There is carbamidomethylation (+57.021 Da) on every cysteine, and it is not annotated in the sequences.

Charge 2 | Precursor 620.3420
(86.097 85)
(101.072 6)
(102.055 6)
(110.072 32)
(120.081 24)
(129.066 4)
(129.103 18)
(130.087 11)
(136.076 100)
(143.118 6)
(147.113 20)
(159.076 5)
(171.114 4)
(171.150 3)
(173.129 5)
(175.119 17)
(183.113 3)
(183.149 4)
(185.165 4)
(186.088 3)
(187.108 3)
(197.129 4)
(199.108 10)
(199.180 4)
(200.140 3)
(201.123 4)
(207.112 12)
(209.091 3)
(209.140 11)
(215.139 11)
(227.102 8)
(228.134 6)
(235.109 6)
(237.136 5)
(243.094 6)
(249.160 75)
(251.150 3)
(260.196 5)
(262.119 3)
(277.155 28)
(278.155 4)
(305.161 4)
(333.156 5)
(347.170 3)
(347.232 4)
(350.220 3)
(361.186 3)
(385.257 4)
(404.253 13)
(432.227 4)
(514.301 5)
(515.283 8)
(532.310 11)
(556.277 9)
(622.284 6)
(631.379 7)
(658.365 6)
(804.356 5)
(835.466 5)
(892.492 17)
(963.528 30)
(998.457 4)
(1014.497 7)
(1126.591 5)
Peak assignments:
- imm. Y, 136.076
- imm. L/I, 86.097
- a2, 249.160
- y10, 963.528
- b2, 277.155
- imm. F, 120.081
- y1, 147.113
- y1-H2O, 129.103
- y9, 892.492
- y4, 404.253
- internal YA-CO, 207.112
- y1-NH3, 130.087
- y5, 532.310
- y5-NH3, 515.283
- y6, 631.379
- internal VQ, 228.134
- imm. Q, 101.072
- internal YA, 235.109
- y8, 835.466
- y11, 1126.591
- y2, 260.196
- y5-H2O, 514.301
- internal AGGF, 333.156
- internal SL-CO, 173.129
- internal AG, 129.066
- internal SL, 201.123
- internal GFVQ, 432.227
- y3, 347.232
- internal VQ-CO, 200.140
- internal GGFV, 361.186
- internal GGF, 262.119
- internal QG, 186.088
- internal SL-H2O, 183.113
Best match: IYAGGFVQGSLK
Est. probability: 99%
Modifications: none
Precursor mass error: +2.8 ppm
Intensity explained: 73%
Backbone bonds with an ion: 10 of 11
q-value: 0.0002
Protein match: Lysozyme-like protein 7 (lys-7, O16202)
Position in protein: 271-282
Species: Caenorhabditis elegans
Observed mass: 1238.669 Da
Residues the ladder does not order: G5-F6

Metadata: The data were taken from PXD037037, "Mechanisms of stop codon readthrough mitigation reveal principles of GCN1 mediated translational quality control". Organisms in this study: Caenorhabditis elegans and Homo sapiens. Enzyme: trypsin. Tandem mass spectra were obtained on Q Exactive HF by means of HCD fragmentation.